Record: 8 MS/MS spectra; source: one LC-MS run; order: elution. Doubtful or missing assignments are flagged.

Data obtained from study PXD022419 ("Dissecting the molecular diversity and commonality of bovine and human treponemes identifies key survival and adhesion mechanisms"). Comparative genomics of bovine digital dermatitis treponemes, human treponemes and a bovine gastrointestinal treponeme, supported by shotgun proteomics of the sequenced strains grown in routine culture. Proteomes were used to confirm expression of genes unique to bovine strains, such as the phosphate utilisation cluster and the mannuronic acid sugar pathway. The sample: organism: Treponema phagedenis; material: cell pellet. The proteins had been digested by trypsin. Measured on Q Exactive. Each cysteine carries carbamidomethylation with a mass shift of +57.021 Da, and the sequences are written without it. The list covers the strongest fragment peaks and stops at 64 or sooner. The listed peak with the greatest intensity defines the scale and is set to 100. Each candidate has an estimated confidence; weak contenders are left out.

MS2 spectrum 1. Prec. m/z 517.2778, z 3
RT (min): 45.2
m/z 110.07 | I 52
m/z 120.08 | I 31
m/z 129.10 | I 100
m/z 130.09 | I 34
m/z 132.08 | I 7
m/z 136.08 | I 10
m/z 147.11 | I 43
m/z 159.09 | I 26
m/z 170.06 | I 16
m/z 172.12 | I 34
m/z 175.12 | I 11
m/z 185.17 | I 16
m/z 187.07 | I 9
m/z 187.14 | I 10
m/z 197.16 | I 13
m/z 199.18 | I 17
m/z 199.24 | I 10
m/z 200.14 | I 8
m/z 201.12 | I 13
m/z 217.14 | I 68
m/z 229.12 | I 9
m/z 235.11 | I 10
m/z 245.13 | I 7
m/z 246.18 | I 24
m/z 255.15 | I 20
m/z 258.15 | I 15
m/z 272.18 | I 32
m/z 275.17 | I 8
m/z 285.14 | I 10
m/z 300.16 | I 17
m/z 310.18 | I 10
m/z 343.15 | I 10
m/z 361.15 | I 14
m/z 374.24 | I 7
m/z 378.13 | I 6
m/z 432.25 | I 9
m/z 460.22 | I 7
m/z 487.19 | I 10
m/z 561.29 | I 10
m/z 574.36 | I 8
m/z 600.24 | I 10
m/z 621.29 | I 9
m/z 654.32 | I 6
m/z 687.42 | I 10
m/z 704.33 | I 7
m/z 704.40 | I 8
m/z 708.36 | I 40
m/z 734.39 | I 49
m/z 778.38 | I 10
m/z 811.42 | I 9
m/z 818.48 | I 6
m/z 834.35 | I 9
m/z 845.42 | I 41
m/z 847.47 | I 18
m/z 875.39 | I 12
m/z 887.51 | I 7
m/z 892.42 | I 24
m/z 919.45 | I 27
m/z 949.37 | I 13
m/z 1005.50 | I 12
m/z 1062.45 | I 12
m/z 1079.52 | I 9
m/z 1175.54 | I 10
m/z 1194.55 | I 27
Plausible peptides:
1) KLIDSFHFEGEVK via the M+1 peak (99%)
Fragment assignments: 110.07 immonium H, 120.08 immonium F, 129.10 y1-H2O, 130.09 y1-NH3, 147.11 y1, 246.18 y2, 432.25 y4, 487.19 int. DSFH, 561.29 y5, 654.32 y11++, 704.40 b6, 708.36 y6, 845.42 y7, 1079.52 y9, 1194.55 y10

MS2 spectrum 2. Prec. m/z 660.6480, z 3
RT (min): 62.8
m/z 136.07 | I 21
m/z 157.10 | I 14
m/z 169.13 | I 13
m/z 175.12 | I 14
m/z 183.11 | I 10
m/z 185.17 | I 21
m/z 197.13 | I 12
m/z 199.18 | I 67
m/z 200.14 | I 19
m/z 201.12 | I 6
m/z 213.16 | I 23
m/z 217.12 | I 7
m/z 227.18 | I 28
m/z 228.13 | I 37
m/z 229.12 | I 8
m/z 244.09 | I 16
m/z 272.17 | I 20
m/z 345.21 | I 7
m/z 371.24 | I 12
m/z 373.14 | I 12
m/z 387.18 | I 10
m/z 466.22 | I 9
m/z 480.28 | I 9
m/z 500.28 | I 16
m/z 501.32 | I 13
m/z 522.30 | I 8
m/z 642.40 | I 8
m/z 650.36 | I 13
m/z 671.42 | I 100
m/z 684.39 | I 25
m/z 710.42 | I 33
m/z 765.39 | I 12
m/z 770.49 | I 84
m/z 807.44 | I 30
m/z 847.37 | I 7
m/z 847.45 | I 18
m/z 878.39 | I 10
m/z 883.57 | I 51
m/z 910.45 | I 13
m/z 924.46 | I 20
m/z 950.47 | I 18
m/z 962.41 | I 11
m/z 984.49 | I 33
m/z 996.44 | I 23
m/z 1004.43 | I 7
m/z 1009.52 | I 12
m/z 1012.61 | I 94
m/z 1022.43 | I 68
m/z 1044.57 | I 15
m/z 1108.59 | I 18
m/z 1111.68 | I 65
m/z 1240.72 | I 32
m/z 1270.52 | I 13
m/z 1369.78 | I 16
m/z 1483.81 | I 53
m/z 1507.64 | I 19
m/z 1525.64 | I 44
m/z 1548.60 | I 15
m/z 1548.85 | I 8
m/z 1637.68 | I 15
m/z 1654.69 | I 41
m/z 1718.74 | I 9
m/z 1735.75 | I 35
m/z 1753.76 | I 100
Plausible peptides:
1) LIVESGLMDCNPIEVPR + a calcium ion in place of two protons (+37.947 Da) (site open) (90%)
Fragment assignments: 175.12 y1, 199.18 a2, 227.18 b2, 272.17 y2, 371.24 y3, 500.28 y4, 710.42 y6, 807.44 y7-NH3, 984.49 y8, 996.44 b9, 1270.52 b11, 1507.64 y13-H2O, 1525.64 y13, 1654.69 y14, 1735.75 y15-H2O, 1753.76 y15

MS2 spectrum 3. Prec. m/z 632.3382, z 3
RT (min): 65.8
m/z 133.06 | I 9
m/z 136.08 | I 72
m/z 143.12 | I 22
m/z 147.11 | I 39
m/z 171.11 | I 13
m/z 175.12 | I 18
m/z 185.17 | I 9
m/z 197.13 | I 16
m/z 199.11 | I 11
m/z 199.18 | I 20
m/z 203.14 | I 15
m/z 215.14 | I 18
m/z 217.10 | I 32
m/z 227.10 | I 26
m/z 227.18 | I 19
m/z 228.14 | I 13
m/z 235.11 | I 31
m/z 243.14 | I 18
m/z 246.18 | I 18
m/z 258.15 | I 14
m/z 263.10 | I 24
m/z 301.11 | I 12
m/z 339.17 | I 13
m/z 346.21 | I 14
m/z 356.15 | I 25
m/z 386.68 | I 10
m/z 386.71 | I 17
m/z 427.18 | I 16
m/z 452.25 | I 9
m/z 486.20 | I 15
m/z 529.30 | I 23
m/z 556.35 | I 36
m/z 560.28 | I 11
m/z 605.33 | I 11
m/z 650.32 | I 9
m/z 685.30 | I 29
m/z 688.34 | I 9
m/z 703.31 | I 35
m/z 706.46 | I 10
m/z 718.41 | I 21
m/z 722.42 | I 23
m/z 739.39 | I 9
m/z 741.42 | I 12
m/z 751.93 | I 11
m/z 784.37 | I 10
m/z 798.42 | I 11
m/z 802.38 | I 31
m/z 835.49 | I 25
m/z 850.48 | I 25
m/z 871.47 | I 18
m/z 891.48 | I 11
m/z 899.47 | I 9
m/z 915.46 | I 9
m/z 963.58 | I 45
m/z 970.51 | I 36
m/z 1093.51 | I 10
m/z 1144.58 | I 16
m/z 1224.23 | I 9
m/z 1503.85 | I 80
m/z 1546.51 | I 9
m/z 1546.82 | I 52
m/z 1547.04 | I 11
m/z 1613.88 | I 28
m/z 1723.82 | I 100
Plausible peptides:
1) FDQPEEALKEYALLVK via the M+2 peak (75%)
2) FDQ[+0.9840]PEEALKEYALLVK via the M+1 peak (10%)
3) anything else (15%)
A deamidated peptide is hard to tell from a heavier isotope of the unmodified one.
Fragment assignments (first sequence): 136.08 immonium Y, 147.11 y1, 235.11 a2, 246.18 y2, 263.10 b2, 356.15 int. PEE, 427.18 int. PEEA, 706.46 y6, 751.93 y13++, 835.49 y7, 963.58 y8, 1613.88 y14-NH3

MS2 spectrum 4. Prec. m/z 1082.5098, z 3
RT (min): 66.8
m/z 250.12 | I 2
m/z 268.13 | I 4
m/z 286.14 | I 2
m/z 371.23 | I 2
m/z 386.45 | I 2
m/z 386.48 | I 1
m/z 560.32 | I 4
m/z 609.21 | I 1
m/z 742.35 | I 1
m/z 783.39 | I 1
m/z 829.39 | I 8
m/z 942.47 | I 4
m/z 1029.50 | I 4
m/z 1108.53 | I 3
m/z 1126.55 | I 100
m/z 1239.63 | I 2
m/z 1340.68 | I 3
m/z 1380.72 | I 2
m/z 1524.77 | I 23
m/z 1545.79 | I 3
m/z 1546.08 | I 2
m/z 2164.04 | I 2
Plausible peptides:
1) ASVTQNSIYM[+15.9949]YDSGGEPSTIPSLSYEQFR via the M+2 peak (90%)
Fragment assignments: 268.13 int. PST-H2O, 286.14 int. PST, 742.35 y5, 783.39 b8-H2O, 829.39 y6, 942.47 y7, 1029.50 y8, 1108.53 y9-H2O, 1126.55 y9, 1239.63 y10, 1340.68 y11, 1524.77 y13

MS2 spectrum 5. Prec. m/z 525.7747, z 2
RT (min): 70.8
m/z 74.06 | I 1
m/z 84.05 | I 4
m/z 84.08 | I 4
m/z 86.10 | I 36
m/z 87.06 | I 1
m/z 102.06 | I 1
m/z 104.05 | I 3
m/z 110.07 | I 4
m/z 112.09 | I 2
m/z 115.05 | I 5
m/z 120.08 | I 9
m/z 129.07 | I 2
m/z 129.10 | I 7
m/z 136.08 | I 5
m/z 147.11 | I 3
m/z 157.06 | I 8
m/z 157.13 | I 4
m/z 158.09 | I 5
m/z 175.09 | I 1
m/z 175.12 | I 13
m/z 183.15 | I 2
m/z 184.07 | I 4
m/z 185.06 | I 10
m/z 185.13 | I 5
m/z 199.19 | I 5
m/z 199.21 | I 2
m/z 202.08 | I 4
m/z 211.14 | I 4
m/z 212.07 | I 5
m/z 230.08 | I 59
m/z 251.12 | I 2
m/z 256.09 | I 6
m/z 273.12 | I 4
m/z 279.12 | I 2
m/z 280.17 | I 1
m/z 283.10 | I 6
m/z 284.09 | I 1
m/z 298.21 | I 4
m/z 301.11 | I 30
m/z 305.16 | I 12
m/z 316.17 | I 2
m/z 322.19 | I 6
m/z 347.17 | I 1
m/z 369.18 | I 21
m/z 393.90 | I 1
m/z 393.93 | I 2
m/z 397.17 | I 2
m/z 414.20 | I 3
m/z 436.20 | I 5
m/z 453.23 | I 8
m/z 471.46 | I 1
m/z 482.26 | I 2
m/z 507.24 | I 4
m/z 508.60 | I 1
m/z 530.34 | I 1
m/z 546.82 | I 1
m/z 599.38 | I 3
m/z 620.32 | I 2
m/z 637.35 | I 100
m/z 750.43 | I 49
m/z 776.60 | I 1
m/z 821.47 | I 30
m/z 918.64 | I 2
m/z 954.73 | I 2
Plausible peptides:
1) NN[+0.9840]ALIAMFR (75%)
2) N[+0.9840]NALIAMFR (25%)
The doubt is over which residue is modified.
Fragment assignments (first sequence): 86.10 immonium L/I, 87.06 a1, 104.05 immonium M, 112.09 immonium R-NH3, 120.08 immonium F, 157.13 int. AL-CO, 158.09 y1-NH3, 175.12 y1, 185.13 int. AL, 202.08 a2, 212.07 b2-H2O, 230.08 b2, 251.12 int. MF-CO, 273.12 a3, 279.12 int. MF, 283.10 b3-H2O, 284.09 b3-NH3, 298.21 int. ALI, 301.11 b3, 305.16 y2-NH3, 316.17 int. IAM, 322.19 y2, 397.17 b4-NH3, 414.20 b4, 436.20 y3-NH3, 453.23 y3, 507.24 y4-NH3, 620.32 y5-NH3, 637.35 y5, 750.43 y6, 821.47 y7

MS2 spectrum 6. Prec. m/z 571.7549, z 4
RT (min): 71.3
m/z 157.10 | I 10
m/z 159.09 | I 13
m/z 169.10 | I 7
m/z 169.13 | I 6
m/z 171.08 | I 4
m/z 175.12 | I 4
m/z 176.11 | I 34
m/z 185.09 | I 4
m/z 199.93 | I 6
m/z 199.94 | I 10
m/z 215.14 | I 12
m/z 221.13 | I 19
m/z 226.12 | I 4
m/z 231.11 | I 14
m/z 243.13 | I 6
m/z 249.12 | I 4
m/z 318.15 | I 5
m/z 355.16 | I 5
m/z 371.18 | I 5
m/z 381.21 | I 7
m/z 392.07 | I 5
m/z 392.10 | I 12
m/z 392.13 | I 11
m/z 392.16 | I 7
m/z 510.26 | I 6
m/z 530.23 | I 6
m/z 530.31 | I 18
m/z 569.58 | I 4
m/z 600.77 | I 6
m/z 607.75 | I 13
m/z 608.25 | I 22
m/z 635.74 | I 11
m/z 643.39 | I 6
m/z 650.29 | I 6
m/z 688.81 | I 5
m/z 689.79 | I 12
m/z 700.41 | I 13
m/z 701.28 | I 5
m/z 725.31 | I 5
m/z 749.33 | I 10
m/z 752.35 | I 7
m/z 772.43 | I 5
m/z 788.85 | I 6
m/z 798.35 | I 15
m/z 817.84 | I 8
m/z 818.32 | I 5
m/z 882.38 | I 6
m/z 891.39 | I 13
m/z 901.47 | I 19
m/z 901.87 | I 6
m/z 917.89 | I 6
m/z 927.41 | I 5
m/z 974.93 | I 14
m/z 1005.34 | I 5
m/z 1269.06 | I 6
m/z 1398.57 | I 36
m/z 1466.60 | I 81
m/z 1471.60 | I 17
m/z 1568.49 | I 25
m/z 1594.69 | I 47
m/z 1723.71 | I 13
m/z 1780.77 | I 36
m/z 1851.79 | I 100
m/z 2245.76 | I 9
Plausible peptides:
1) FTSPAGEPVYLVECWEYAK plus a calcium ion in place of two protons (+37.947 Da), site not determined (90%)
Fragment assignments: 157.10 int. SP-CO, 159.09 immonium W, 169.10 int. PA, 185.09 int. SP, 221.13 a2, 226.12 int. PAG, 231.11 b2-H2O, 249.12 b2, 318.15 b3-H2O, 355.16 int. PAGE, 381.21 y3, 510.26 y4, 749.33 y11++, 788.85 y12-H2O++, 882.38 y14-NH3++, 917.89 y15-NH3++, 974.93 y16++, 1005.34 y7-H2O, 1398.57 y10, 1594.69 y12, 1780.77 y14, 1851.79 y15

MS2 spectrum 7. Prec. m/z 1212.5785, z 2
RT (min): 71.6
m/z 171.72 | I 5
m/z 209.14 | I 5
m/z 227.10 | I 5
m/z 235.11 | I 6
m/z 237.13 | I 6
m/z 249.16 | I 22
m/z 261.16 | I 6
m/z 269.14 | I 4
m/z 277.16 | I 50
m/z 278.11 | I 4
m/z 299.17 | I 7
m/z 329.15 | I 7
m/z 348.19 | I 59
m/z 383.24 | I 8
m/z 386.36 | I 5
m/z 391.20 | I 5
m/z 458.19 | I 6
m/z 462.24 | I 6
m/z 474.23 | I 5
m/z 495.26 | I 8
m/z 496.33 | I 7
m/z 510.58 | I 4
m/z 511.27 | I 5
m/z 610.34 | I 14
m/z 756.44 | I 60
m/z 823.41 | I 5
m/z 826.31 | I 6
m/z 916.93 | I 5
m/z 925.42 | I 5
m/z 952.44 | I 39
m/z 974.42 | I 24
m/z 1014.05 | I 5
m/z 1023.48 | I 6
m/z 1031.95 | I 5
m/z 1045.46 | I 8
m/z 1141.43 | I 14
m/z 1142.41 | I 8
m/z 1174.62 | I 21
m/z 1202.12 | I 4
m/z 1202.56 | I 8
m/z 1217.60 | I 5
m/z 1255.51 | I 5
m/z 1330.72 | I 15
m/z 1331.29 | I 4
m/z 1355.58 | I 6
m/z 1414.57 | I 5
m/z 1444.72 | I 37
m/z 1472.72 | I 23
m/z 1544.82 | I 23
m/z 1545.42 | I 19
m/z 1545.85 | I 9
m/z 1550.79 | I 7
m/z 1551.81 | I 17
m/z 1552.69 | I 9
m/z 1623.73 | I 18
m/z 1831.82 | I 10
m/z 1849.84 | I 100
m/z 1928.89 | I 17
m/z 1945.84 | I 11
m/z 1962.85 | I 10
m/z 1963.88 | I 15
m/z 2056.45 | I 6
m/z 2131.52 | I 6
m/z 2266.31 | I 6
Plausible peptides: no confident match

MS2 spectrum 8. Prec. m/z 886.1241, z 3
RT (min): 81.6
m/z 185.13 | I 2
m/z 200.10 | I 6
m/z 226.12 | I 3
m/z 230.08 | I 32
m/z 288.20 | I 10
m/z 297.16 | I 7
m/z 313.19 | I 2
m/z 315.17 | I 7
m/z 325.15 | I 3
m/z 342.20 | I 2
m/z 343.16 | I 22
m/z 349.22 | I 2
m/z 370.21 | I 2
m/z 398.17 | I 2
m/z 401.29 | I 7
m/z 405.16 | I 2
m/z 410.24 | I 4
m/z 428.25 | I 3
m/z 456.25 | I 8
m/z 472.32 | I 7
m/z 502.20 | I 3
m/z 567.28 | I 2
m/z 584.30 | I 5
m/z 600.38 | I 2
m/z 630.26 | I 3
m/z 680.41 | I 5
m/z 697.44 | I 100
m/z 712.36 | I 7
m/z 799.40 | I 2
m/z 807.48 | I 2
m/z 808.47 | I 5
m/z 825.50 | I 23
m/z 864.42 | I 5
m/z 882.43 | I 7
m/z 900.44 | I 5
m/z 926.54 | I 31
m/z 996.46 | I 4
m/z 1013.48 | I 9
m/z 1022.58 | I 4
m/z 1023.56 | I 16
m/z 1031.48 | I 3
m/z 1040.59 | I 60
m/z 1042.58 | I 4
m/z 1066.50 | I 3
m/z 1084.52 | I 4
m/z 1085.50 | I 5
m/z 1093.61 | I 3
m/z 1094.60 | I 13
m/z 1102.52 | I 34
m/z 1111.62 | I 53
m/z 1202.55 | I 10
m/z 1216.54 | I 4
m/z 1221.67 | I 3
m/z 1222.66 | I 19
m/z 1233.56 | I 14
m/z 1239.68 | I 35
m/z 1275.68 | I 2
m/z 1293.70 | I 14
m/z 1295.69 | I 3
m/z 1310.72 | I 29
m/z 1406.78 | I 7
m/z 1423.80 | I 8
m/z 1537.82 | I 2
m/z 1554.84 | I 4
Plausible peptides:
1) N[+0.9840]NILQQSTMAMLAQANTQPQAILR (50%)
2) NN[+0.9840]ILQQSTMAMLAQANTQPQAILR (50%)
The doubt is over which residue is modified.
Fragment assignments (first sequence): 185.13 int. LA, 200.10 int. AQ, 226.12 int. QP, 230.08 b2, 288.20 y2, 297.16 int. PQA, 313.19 int. LAQ, 315.17 a3, 325.15 b3-H2O, 343.16 b3, 349.22 y6++, 370.21 int. LQQ, 401.29 y3, 410.24 int. PQAI, 428.25 a4, 456.25 b4, 472.32 y4, 567.28 b5-NH3, 584.30 b5, 600.38 y5, 680.41 y6-NH3, 697.44 y6, 712.36 b6, 799.40 b7, 808.47 y7-NH3, 825.50 y7, 882.43 b8-H2O, 900.44 b8, 926.54 y8, 1013.48 b9-H2O, 1022.58 y9-H2O, 1023.56 y9-NH3, 1031.48 b9, 1040.59 y9, 1084.52 b10-H2O, 1085.50 b10-NH3, 1093.61 y10-H2O, 1094.60 y10-NH3, 1102.52 b10, 1111.62 y10, 1216.54 b11-NH3, 1221.67 y11-H2O, 1222.66 y11-NH3, 1233.56 b11, 1239.68 y11, 1293.70 y12-NH3, 1310.72 y12, 1406.78 y13-NH3, 1423.80 y13, 1537.82 y14-NH3, 1554.84 y14